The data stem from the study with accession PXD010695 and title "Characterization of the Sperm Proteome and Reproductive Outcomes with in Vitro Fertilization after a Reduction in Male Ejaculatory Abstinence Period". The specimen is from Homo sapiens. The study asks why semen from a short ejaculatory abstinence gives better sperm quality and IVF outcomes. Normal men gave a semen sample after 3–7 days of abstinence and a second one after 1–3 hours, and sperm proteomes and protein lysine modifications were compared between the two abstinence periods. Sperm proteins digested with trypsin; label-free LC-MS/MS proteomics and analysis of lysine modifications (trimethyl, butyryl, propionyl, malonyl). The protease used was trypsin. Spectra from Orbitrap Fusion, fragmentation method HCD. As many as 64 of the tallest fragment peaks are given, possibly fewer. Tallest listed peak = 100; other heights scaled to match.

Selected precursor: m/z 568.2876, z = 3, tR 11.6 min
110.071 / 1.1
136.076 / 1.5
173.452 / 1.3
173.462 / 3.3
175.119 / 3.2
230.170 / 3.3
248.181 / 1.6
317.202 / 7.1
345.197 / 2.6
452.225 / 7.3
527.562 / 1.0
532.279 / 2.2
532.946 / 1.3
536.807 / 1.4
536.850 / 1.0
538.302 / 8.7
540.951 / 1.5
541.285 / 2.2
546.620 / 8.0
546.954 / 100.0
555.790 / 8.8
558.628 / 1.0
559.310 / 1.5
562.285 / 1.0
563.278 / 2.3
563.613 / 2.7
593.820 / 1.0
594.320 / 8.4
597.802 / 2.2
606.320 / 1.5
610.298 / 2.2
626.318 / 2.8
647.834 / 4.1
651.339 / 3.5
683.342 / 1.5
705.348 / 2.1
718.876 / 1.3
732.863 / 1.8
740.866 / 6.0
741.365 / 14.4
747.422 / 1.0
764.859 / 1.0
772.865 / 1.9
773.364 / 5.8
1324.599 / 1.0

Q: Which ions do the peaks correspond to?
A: immonium Y 136.076 | y1 175.119 | cleaved tag 230.170 | a1 317.202 | b1 345.197 | y3 452.225 | prec-64^3 546.954 | y7^2 555.790 | prec-18^3 562.285 | y8-17^2 597.802 | y8^2 606.320 | b7^2 626.318 | b8^2 683.342

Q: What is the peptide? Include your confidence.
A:
1. (+229.16)-DM(+15.99)TGK(+229.16)EDNYR, 99%